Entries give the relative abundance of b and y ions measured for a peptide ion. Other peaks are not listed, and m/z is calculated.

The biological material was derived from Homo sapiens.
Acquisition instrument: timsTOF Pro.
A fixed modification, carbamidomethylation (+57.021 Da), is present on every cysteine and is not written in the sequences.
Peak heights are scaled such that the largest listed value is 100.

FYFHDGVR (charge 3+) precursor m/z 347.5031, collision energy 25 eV
- 292.151 (100) y(5)++
- 331.209 (63) y(3)
- 365.685 (55) y(6)++
- 446.236 (93) y(4)
- 447.217 (28) y(7)++
- 583.295 (87) y(5)
- 730.363 (31) y(6)

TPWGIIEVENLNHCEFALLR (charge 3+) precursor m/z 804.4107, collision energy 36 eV
- 288.203 (35) y(2)
- 385.187 (67) b(3)
- 401.287 (34) y(3)
- 442.208 (100) b(4)
- 472.324 (35) y(4)
- 523.266 (85) y(8)++
- 555.293 (79) b(5)
- 580.287 (54) y(9)++
- 619.393 (27) y(5)
- 636.830 (20) y(10)++
- 668.377 (40) b(6)
- 693.851 (43) y(11)++
- 748.435 (26) y(6)
- 752.383 (61) b(13)++
- 758.372 (39) y(12)++
- 797.419 (24) b(7)
- 807.906 (46) y(13)++
- 872.428 (68) y(14)++
- 896.488 (23) b(8)
- 896.920 (31) b(15)++
- 908.466 (34) y(7)
- 928.970 (59) y(15)++
- 985.512 (35) y(16)++
- 1014.023 (97) y(17)++
- 1025.530 (33) b(9)
- 1045.525 (30) y(8)
- 1062.515 (16) b(18)++
- 1107.062 (35) y(18)++
- 1139.573 (33) b(10)
- 1155.589 (32) y(19)++
- 1159.568 (12) y(9)
- 1252.657 (13) b(11)
- 1386.695 (16) y(11)

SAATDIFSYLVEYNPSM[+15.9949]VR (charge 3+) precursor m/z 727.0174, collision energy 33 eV
- 230.114 (40) b(3)
- 274.187 (22) y(2)
- 303.157 (37) y(5)++
- 331.161 (33) b(4)
- 360.179 (19) y(6)++
- 421.223 (26) y(3)
- 446.188 (22) b(5)
- 506.232 (24) y(8)++
- 508.255 (22) y(4)
- 559.272 (51) b(6)
- 605.308 (100) y(5)
- 719.350 (28) y(6)
- 737.356 (7) y(12)++
- 793.373 (13) b(8)
- 882.414 (16) y(7)
- 956.436 (35) b(9)
- 1011.456 (22) y(8)
- 1046.506 (4) y(18)++
- 1069.520 (28) b(10)
- 1110.525 (5) y(9)
- 1168.589 (17) b(11)
- 1223.609 (12) y(10)

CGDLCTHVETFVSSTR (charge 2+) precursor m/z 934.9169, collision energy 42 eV
- 333.086 (100) b(3)
- 450.231 (13) y(4)
- 549.299 (20) y(5)
- 606.201 (56) b(5)
- 696.367 (36) y(6)
- 707.249 (50) b(6)
- 797.415 (26) y(7)
- 844.308 (39) b(7)
- 926.458 (33) y(8)
- 943.376 (9) b(8)
- 1025.526 (39) y(9)
- 1320.535 (39) b(11)

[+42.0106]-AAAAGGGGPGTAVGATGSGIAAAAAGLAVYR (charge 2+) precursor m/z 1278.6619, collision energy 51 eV
- 256.129 (56) b(3)
- 327.166 (63) b(4)
- 338.182 (93) y(2)
- 384.188 (60) b(5)
- 437.251 (56) y(3)
- 441.209 (14) b(6)
- 498.231 (91) b(7)
- 508.288 (100) y(4)
- 555.252 (44) b(8)
- 621.372 (30) y(5)
- 652.305 (29) b(9)
- 678.393 (49) y(6)
- 709.326 (43) b(10)
- 749.430 (61) y(7)
- 810.374 (36) b(11)
- 820.468 (86) y(8)
- 881.411 (21) b(12)
- 891.505 (61) y(9)
- 962.542 (21) y(10)
- 980.480 (85) b(13)
- 1033.579 (52) y(11)
- 1037.501 (23) b(14)
- 1108.538 (45) b(15)
- 1203.684 (20) y(13)
- 1290.716 (44) y(14)
- 1347.738 (43) y(15)